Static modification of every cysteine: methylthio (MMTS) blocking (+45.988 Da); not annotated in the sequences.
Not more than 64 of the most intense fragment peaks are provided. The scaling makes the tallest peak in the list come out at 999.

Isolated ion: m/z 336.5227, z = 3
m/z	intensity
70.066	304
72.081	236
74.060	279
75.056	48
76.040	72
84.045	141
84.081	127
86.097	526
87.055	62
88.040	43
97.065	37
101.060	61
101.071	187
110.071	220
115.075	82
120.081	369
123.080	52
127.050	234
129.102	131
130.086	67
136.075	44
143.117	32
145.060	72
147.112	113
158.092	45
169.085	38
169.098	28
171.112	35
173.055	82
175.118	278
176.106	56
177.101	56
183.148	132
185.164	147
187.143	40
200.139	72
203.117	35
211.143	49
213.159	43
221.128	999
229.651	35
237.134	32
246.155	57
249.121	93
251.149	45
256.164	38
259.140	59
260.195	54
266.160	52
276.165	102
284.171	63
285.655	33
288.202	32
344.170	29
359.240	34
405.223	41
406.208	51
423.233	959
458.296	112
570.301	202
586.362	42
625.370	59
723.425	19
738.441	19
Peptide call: GDPIEIVHK
How sure: 99%
Chemical formula: C45H74N12O14
Monoisotopic mass: 1006.5447 Da
Error: +1.5 ppm
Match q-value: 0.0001
Source protein: DnaJ homolog 1, mitochondrial (MDJ1, P35191)
Protein positions: 199-207
Organism: Saccharomyces cerevisiae
Precursor neutral mass: 1006.546 Da
Explained peaks:
| m/z | ion |
|---|---|
| 70.066 | P immonium |
| 72.081 | V immonium |
| 74.060 | y(1)^2 |
| 84.045 | E-H2O immonium |
| 84.081 | K-NH3 immonium |
| 86.097 | L/I immonium |
| 88.040 | D immonium |
| 110.071 | H immonium |
| 129.102 | y(1)-H2O |
| 130.086 | y(1)-NH3 |
| 145.060 | a(2) |
| 147.112 | y(1) |
| 173.055 | b(2) |
| 266.160 | y(2)-H2O |
| 284.171 | y(2) |
| 625.370 | y(5) |
| 738.441 | y(6) |

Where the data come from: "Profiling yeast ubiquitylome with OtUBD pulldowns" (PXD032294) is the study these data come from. The origin of the sample is Saccharomyces cerevisiae. Recorded for this sample: material: whole cell lysate, affinity pulldown eluate; medium: YPD; time: mid-exponential phase. Proteolysis: trypsin. The instrument used was Q Exactive.